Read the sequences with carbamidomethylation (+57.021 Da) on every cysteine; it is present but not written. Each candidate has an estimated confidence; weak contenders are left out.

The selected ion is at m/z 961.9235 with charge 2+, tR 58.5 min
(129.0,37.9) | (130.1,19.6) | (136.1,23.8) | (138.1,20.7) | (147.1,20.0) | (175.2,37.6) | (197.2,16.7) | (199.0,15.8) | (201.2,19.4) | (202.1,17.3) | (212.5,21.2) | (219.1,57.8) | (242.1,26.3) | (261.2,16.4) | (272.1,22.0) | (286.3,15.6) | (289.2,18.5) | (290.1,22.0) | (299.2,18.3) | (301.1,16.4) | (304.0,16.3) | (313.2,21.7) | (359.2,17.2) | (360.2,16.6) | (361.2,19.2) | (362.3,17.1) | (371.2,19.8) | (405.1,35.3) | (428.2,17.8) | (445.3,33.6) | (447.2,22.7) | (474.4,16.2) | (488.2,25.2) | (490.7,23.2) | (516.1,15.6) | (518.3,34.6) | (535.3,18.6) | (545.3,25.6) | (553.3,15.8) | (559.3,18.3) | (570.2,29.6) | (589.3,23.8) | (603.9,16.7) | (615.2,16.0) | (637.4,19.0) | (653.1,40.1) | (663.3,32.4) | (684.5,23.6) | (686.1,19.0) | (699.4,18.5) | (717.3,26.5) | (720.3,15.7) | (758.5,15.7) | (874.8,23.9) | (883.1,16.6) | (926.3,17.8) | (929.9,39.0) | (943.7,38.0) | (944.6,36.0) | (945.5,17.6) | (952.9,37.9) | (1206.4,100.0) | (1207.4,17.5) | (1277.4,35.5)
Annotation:
175.2 y(1) +R
535.3 y(4) +ECA
663.3 y(6) +GA
490.7 y(8)^2+ +W[+31.9898]V
1206.4 y(10) +PE
603.9 y(10)^2+
1277.4 y(11) +A
219.1 b(2) +AM[+15.9949]
290.1 b(3) +A
405.1 b(4) +D
518.3 b(5) +L
717.3 b(7) +QA
589.3 y(5)-17
272.1 b(3)-18
926.3 b(9)-17 or y(16)^2+
952.9 precursor-18^2+
1207.4 y(10) isotope
Peptide call: AM[+15.9949]ADLQAPEW[+31.9898]VGAECAR (fairly high)
Molecular formula: C79H123N23O29S2
Error: +1.4 ppm
Share of listed intensity explained: 36%
Bond coverage: 10 of 16
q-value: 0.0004
Neutral mass: 1921.832 Da
Residues the ladder does not order: A1-M2, P8-E9, W10-V11, G12-A13, E14-A16

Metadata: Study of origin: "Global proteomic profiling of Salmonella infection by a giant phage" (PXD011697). Taxonomy: Salmonella phage SPN3US. Conditions of this sample: material: cells; medium: M9CA medium with glucose. The protease used was trypsin. Data were collected on Orbitrap Fusion Lumos. The fragment scans are low resolution (about ±0.5 m/z).